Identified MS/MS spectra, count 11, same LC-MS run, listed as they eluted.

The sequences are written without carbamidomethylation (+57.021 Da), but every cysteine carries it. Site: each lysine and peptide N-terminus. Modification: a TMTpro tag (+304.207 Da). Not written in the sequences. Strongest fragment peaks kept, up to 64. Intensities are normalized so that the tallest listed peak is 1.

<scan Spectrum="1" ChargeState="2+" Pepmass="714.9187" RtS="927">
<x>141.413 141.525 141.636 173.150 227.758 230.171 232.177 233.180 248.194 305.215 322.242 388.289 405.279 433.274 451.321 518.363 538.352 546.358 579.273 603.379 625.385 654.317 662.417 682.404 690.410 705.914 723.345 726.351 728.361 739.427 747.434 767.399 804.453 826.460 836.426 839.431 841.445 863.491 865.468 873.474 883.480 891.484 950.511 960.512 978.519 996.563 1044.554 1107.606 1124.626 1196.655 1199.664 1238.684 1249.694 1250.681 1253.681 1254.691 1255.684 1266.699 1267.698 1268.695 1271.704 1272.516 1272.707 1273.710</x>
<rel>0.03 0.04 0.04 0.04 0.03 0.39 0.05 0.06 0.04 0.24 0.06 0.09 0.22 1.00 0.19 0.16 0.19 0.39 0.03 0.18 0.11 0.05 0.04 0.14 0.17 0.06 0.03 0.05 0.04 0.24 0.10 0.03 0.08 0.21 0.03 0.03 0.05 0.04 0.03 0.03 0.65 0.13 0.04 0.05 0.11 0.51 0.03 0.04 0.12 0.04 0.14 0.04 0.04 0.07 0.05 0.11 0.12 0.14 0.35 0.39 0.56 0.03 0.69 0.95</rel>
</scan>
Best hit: QIGSGGSSK
Estimated confidence: confident, 99%
Lower-ranked matches: none in contention
Assigned peaks: {"433.274": "b1", "883.480": "y7", "996.563": "y8", "546.358": "b2", "305.215": "whole tag", "739.427": "y5", "405.279": "a1", "826.460": "y6", "538.352": "y2", "451.321": "y1", "603.379": "b3", "690.410": "b4", "518.363": "a2", "682.404": "y4", "891.484": "b7", "978.519": "b8", "625.385": "y3", "747.434": "b5", "804.453": "b6", "705.914": "prec-H2O^2+", "960.512": "b8-H2O", "863.491": "a7", "662.417": "a4", "865.468": "y7-H2O", "873.474": "b7-H2O"}

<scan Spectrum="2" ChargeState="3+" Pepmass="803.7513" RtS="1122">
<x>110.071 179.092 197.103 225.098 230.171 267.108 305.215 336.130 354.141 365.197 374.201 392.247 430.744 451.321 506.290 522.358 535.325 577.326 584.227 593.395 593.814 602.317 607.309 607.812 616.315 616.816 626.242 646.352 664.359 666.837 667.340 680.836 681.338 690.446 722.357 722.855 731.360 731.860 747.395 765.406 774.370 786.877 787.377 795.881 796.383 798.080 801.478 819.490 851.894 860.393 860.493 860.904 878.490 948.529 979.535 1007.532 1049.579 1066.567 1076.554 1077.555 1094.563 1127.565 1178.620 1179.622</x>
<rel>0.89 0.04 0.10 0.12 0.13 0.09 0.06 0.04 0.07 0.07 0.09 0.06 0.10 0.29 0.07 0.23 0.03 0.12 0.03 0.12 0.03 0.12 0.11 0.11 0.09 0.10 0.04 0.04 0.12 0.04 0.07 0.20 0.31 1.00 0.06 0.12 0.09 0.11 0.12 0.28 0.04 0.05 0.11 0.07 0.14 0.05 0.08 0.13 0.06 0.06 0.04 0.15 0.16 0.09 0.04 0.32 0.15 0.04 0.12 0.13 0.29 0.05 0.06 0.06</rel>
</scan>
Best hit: SNASTLESHETEEPAAK
Estimated confidence: confident, 99%
Lower-ranked matches: none in contention
Assigned peaks: {"690.446": "y4", "110.071": "Imm-H", "1007.532": "b7", "681.338": "b10^2+ iso1", "451.321": "y1", "1094.563": "b8", "765.406": "b5", "522.358": "y2", "680.836": "b10^2+", "878.490": "b6", "1049.579": "y7", "1077.555": "b8-H2O iso1", "819.490": "y5", "1076.554": "b8-H2O", "747.395": "b5-H2O", "664.359": "b4", "593.395": "y3", "225.098": "int SH", "577.326": "b3", "731.860": "b11^2+ iso1", "607.812": "b9-H2O^2+ iso1", "607.309": "b9-H2O^2+", "197.103": "int SH-CO", "616.816": "b9^2+ iso1", "267.108": "int HE", "616.315": "b9^2+", "948.529": "y6", "731.360": "b11^2+", "801.478": "y5-H2O", "354.141": "int ESH", "506.290": "b2", "795.881": "b12^2+", "851.894": "b13-NH3^2+", "1179.622": "y8 iso1", "722.357": "b11-H2O^2+", "305.215": "whole tag", "392.247": "b1", "1178.620": "y8", "786.877": "b12-H2O^2+", "798.080": "prec-NH3^3+", "1066.567": "a8", "979.535": "a7", "336.130": "int ESH-H2O", "646.352": "b4-H2O"}

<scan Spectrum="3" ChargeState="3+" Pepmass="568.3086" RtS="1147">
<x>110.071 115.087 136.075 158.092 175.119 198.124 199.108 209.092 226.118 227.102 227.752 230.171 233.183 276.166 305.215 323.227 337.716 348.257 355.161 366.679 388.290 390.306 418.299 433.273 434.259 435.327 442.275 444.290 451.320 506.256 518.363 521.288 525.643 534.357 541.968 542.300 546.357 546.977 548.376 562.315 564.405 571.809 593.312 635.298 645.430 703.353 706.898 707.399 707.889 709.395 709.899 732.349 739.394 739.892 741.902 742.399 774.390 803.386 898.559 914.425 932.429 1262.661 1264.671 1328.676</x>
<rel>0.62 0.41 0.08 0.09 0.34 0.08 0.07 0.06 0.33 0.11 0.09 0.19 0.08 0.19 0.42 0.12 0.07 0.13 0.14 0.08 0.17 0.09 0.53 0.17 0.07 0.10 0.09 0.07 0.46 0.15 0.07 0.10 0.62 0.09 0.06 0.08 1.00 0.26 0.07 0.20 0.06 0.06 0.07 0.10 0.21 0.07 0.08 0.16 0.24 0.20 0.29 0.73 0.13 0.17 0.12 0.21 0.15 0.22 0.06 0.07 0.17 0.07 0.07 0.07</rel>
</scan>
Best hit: LQPQEAPETETR
Estimated confidence: fairly confident, 90%
Lower-ranked matches: none in contention
Assigned peaks: {"546.357": "b2", "732.349": "y6", "418.299": "b1", "305.215": "whole tag", "175.119": "y1", "803.386": "y7", "276.166": "y2", "932.429": "y8", "506.256": "y4", "355.161": "int PQE", "635.298": "y5", "390.306": "a1", "158.092": "y1-NH3", "366.679": "y6^2+", "914.425": "y8-H2O", "518.363": "a2"}

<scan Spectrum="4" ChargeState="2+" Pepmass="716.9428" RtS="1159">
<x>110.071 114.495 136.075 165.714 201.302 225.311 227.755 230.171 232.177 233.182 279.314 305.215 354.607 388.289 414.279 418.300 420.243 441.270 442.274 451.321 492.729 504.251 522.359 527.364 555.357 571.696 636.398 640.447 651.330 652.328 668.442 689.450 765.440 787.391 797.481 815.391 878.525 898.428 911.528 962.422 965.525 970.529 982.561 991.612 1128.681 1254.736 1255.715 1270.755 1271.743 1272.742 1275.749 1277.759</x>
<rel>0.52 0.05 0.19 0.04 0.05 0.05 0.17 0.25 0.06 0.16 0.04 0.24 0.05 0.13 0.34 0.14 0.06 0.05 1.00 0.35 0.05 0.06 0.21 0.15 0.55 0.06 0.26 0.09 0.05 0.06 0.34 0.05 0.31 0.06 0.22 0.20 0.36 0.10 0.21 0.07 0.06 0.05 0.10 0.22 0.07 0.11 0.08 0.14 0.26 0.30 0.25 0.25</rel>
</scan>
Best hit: HIIENAK
Estimated confidence: fairly confident, 90%
Lower-ranked matches: HLLENAK [doubtful, 5%]
Assigned peaks for the leading candidate: {"442.274": "b1", "555.357": "b2", "110.071": "Imm-H", "878.525": "y5", "451.321": "y1", "668.442": "b3", "414.279": "a1", "765.440": "y4", "636.398": "y3", "305.215": "whole tag", "797.481": "b4", "991.612": "y6", "911.528": "b5", "522.359": "y2", "527.364": "a2", "982.561": "b6", "640.447": "a3", "965.525": "b6-NH3"}

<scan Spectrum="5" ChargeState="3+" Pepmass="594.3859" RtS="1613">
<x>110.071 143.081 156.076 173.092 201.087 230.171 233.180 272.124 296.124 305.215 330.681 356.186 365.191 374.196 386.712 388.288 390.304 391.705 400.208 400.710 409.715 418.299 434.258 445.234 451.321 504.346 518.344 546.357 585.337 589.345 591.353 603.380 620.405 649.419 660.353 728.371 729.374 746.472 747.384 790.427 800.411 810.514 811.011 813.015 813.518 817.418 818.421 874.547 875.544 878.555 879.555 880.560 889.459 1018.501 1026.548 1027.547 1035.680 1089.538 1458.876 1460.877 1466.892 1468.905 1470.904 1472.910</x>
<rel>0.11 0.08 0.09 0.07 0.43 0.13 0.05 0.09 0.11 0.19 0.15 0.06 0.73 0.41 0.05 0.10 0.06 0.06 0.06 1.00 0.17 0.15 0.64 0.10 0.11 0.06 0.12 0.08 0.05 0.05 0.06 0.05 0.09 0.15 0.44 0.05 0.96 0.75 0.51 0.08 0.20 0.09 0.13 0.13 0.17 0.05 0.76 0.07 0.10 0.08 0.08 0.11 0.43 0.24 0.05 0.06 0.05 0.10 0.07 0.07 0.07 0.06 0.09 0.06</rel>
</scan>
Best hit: LQGKPPTK
Estimated confidence: fairly confident, 90%
Lower-ranked matches: none in contention
Assigned peaks: {"746.472": "y4", "305.215": "whole tag", "418.299": "b1", "649.419": "y3", "518.344": "b4^2+", "451.321": "y1", "546.357": "b2", "390.304": "a1", "603.380": "b3", "1035.680": "b4"}

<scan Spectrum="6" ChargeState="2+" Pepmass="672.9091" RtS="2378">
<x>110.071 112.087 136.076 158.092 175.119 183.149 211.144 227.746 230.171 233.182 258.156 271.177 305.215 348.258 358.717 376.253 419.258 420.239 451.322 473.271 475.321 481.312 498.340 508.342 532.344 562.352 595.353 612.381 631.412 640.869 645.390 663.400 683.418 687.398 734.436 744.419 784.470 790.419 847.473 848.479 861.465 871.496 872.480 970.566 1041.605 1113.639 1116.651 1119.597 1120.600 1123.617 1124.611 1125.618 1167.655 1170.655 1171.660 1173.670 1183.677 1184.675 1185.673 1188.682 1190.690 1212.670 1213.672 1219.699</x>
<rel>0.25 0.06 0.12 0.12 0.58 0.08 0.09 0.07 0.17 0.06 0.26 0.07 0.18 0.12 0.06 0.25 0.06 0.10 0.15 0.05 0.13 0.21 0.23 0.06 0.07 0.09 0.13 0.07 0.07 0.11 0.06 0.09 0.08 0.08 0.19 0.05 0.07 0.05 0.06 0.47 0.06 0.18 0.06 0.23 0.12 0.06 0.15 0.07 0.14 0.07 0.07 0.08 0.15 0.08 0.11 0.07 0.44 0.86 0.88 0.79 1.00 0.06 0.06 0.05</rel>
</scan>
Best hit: AVGPSLDLLR
Estimated confidence: fairly confident, 90%
Lower-ranked matches: none in contention
Assigned peaks: {"175.119": "y1", "376.253": "b1", "305.215": "whole tag", "475.321": "b2", "158.092": "y1-NH3", "348.258": "a1", "612.381": "y5-NH3", "532.344": "b3", "271.177": "y2-NH3", "358.717": "y6^2+", "112.087": "Imm-R-NH3"}
Another precursor seems to contribute: AVSTANPLLR (2+, m/z 673.41): y4 498.340, b3 562.352, b4 663.400, y6 683.418, b5 734.436, y7 784.470, b6 848.479, y9 970.566

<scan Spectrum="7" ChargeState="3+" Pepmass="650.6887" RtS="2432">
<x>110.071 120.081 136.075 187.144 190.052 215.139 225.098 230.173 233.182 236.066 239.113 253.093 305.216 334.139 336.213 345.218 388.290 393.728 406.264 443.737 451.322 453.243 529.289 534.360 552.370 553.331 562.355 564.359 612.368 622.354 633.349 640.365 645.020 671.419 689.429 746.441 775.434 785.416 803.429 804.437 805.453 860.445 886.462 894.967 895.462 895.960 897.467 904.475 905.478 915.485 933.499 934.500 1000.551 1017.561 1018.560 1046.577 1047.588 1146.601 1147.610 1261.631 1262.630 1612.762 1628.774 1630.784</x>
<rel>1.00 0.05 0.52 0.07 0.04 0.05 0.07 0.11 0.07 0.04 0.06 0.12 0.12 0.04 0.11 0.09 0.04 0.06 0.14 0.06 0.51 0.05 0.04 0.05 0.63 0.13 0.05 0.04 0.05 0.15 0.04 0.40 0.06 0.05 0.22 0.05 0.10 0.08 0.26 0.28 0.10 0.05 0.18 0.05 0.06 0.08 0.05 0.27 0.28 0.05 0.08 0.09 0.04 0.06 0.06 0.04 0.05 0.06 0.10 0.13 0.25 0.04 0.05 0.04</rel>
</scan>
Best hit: TFSYTLEDHTK
Estimated confidence: confident, 99%
Lower-ranked matches: none in contention
Assigned peaks: {"110.071": "Imm-H", "552.370": "y2", "136.075": "Imm-Y", "451.322": "y1", "640.365": "b3", "905.478": "b5 iso1", "904.475": "b5", "803.429": "b4", "689.429": "y3", "886.462": "b5-H2O", "622.354": "b3-H2O", "406.264": "b1", "1261.631": "b8", "553.331": "b2", "253.093": "int DH", "305.216": "whole tag", "336.213": "y3-H2O^2+", "775.434": "a4", "345.218": "y3^2+", "934.500": "y5 iso1", "785.416": "b4-H2O", "933.499": "y5", "187.144": "int TL-CO", "225.098": "int DH-CO", "1018.560": "b6 iso1", "239.113": "int HT", "1146.601": "b7", "393.728": "y4-H2O^2+", "1017.561": "b6", "120.081": "Imm-F", "671.419": "y3-H2O", "534.360": "y2-H2O", "612.368": "a3", "215.139": "int TL", "1047.588": "y6 iso1", "915.485": "y5-H2O", "1046.577": "y6"}

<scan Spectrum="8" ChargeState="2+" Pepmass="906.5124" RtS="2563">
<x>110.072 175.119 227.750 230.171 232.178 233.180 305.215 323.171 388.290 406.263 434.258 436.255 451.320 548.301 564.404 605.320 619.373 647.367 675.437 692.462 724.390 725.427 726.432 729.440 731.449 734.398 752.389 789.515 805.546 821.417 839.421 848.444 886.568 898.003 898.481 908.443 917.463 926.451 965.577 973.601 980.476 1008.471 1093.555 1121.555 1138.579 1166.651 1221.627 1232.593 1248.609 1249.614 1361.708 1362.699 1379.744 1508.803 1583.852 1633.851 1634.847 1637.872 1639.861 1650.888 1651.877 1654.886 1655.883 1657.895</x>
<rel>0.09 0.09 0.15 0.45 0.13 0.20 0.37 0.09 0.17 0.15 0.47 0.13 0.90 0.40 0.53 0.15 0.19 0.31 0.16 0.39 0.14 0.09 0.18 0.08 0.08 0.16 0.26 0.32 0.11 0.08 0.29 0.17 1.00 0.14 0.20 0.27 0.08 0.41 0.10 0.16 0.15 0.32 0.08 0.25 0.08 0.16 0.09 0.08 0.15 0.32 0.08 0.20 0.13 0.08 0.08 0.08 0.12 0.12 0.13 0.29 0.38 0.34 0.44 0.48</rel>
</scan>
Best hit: ENGFSSPPQIK
Estimated confidence: confident, 99%
Lower-ranked matches: none in contention
Assigned peaks: {"886.568": "y5", "451.320": "y1", "564.404": "y2", "434.258": "b1", "926.451": "b6", "548.301": "b2", "692.462": "y3", "305.215": "whole tag", "789.515": "y4", "839.421": "b5", "908.443": "b6-H2O", "752.389": "b4", "973.601": "y6", "675.437": "y3-NH3", "1248.609": "b9", "406.263": "a1", "605.320": "b3", "724.390": "a4", "898.003": "prec-NH3^2+", "436.255": "int PPQI", "323.171": "int PPQ", "1361.708": "b10", "821.417": "b5-H2O"}

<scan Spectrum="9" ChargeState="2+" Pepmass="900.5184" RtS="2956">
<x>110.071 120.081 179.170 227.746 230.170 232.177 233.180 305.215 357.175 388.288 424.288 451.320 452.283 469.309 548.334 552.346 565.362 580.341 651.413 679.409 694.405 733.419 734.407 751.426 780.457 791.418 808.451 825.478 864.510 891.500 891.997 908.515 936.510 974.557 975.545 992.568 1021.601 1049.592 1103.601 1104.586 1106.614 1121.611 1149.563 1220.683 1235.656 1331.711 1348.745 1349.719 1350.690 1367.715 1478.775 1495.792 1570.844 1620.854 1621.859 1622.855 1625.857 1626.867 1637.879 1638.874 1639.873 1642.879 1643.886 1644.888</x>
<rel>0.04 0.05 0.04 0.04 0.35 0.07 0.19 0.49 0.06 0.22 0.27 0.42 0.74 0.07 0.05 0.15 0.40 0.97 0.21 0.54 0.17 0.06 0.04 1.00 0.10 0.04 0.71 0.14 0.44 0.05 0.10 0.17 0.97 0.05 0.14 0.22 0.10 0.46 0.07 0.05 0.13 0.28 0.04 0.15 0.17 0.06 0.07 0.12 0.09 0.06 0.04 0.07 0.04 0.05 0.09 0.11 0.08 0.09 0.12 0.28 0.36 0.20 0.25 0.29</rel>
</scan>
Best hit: FQVEQIGENK
Estimated confidence: fairly confident, 90%
Lower-ranked matches: none in contention
Assigned peaks: {"751.426": "y4", "936.510": "b5", "580.341": "b2", "452.283": "b1", "808.451": "b4", "679.409": "b3", "305.215": "whole tag", "1049.592": "b6", "864.510": "y5", "451.320": "y1", "565.362": "y2", "1121.611": "y7", "424.288": "a1", "992.568": "y6", "651.413": "a3", "694.405": "y3", "908.515": "a5", "1235.656": "b8", "1220.683": "y8", "552.346": "a2", "975.545": "y6-NH3", "1106.614": "b7", "1021.601": "a6", "891.997": "prec-NH3^2+", "780.457": "a4", "1348.745": "y9", "1103.601": "y7-H2O", "733.419": "y4-H2O", "357.175": "int QVE", "891.500": "prec-H2O^2+", "974.557": "y6-H2O", "548.334": "y2-NH3", "1104.586": "y7-NH3", "120.081": "Imm-F", "734.407": "y4-NH3", "791.418": "b4-NH3"}

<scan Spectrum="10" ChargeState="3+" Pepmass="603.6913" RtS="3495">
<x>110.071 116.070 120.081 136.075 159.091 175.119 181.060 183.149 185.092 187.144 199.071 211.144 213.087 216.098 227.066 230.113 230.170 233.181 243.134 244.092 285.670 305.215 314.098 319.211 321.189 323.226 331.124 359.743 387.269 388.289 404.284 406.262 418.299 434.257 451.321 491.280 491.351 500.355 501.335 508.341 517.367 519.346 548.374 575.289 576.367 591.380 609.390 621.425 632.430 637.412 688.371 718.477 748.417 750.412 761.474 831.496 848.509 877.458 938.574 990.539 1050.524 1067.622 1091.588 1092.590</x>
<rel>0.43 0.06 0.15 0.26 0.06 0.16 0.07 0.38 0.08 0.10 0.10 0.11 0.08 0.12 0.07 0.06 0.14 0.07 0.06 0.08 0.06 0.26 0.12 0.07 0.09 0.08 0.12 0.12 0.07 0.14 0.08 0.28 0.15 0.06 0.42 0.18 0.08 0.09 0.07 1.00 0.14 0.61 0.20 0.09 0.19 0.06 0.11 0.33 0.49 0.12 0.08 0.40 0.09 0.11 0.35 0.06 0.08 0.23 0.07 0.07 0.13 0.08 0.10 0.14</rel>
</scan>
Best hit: TILESQDPLGK
Estimated confidence: confident, 99%
Lower-ranked matches: none in contention
Assigned peaks: {"508.341": "y2", "519.346": "b2", "632.430": "b3", "451.321": "y1", "718.477": "y4", "183.149": "int PL-CO", "761.474": "b4", "621.425": "y3", "406.262": "b1", "305.215": "whole tag", "331.124": "int SQD", "216.098": "int SQ", "359.743": "y4^2+", "211.144": "int PL", "1091.588": "b7", "244.092": "int QD", "848.509": "b5", "213.087": "int DP", "491.351": "a2", "185.092": "int DP-CO", "501.335": "b2-H2O", "243.134": "int LE"}

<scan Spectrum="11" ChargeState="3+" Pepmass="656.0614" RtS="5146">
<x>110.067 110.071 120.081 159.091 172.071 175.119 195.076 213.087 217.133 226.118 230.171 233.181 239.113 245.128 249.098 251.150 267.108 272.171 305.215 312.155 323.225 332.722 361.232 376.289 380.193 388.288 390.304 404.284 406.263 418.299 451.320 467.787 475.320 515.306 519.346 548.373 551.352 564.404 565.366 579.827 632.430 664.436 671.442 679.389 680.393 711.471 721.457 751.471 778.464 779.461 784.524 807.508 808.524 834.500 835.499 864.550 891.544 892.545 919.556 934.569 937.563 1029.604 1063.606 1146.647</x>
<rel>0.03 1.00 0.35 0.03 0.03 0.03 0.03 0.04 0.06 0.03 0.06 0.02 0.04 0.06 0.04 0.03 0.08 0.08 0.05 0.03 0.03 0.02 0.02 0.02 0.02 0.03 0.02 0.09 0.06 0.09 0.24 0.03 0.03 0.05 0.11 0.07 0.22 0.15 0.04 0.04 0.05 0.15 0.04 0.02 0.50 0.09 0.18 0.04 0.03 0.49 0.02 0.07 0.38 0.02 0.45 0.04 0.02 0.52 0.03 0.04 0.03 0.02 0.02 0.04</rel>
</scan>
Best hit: LFDVLHEPFLK
Estimated confidence: confident, 99%
Lower-ranked matches: none in contention
Assigned peaks: {"110.071": "Imm-H", "892.545": "b5", "680.393": "b3", "779.461": "b4", "808.524": "y4", "120.081": "Imm-F", "451.320": "y1", "564.404": "y2", "711.471": "y3", "418.299": "b1", "267.108": "int HE", "217.133": "int PF-CO", "245.128": "int PF", "305.215": "whole tag", "515.306": "b6^2+", "751.471": "a4", "239.113": "int HE-CO", "565.366": "b2", "249.098": "int HE-H2O", "579.827": "b7^2+", "864.550": "a5", "251.150": "int LH", "937.563": "y5", "919.556": "y5-H2O", "380.193": "int LHE", "390.304": "a1", "1029.604": "b6"}

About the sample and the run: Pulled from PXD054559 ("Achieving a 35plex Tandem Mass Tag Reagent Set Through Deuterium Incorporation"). The sample comes from Homo sapiens. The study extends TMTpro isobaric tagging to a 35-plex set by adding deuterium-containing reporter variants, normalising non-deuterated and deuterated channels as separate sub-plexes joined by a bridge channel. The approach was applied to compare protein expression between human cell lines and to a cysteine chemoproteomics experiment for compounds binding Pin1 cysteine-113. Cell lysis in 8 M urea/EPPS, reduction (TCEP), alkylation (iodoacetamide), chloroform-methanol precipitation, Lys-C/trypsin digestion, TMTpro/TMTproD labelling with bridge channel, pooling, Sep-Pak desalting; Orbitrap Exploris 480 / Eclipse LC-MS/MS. Proteolysis was carried out with trypsin. The technique used to fragment the peptides was HCD.